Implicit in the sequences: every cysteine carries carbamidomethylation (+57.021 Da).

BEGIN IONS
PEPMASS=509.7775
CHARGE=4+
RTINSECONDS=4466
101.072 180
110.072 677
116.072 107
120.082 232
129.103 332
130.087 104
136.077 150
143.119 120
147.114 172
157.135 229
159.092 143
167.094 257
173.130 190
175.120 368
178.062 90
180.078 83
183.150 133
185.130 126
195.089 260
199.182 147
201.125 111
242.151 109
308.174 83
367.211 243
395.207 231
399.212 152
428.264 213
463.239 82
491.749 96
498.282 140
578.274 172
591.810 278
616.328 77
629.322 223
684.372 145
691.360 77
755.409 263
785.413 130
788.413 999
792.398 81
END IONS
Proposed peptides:
#1 KVNIN[Deamidated]GGAVSLGHPIGMSGAR [likely, 75%]
#2 KVN[Deamidated]INGGAVSLGHPIGMSGAR [unlikely, 15%]
Too few site-determining ions to place the modification firmly.
Protein match: Acetyl-CoA acetyltransferase, mitochondrial (ACAT1, P24752); Position in protein: 373-393; Species: Homo sapiens; Observed mass: 2035.081 Da
Annotated peaks (top candidate): 110.072: imm(H), 167.094: int GH-CO, 173.130: int SL-CO, 175.120: y1, 195.089: int GH, 201.125: int SL, 308.174: int LGH, 395.207: int SLGH, 399.212: int PIGM, 463.239: y9++, 491.749: y10++, 578.274: y6, 591.810: y12++, 616.328: b13-NH3++, 684.372: b7, 691.360: y7, 755.409: b8, 788.413: y8

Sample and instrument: The sample is from Homo sapiens. Fragmentation was carried out by HCD.